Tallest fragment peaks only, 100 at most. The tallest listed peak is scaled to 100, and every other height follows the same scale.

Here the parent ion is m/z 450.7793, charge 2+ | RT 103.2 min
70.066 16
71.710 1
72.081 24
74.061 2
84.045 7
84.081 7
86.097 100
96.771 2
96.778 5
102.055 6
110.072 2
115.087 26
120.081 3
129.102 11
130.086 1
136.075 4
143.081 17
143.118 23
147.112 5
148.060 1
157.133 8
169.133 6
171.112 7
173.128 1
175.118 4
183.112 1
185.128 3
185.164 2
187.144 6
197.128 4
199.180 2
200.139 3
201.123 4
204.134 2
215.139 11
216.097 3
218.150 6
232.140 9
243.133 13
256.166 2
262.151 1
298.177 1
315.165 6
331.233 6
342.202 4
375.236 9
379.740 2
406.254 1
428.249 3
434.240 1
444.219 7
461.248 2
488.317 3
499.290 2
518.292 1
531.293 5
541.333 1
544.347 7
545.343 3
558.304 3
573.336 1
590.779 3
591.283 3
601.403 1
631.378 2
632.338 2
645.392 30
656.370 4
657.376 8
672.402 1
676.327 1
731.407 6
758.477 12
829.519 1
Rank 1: AAITNVLAK
How sure: very high
Chemical formula: C40H73N11O12
Mass error: +0.0 ppm
Bonds covered: 7 of 8
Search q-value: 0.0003
Assignments: 86.097 (imm. L/I), 645.392 (y6), 115.087 (a2), 72.081 (imm. V), 143.081 (b2), 758.477 (y7), 215.139 (internal IT), 129.102 (y1-H2O), 157.133 (internal AI-CO), 84.081 (imm. K-NH3), 544.347 (y5), 218.150 (y2), 187.144 (internal IT-CO), 331.233 (y3), 315.165 (internal TNV), 147.112 (y1), 201.123 (y2-NH3), 197.128 (internal IT-H2O), 428.249 (internal ITNV), 216.097 (internal TN), 185.128 (internal AI), 200.139 (y2-H2O), 256.166 (b3), 379.740 (y7^2+), 74.061 (imm. T), 406.254 (y8-H2O^2+), 829.519 (y8), 130.086 (y1-NH3)

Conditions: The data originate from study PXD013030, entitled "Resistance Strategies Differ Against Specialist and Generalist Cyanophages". Recorded for this sample: organism: Synechococcus; treatment: cyanophage infection. enzyme=trypsin. Instrument: Q Exactive (fragmentation by HCD).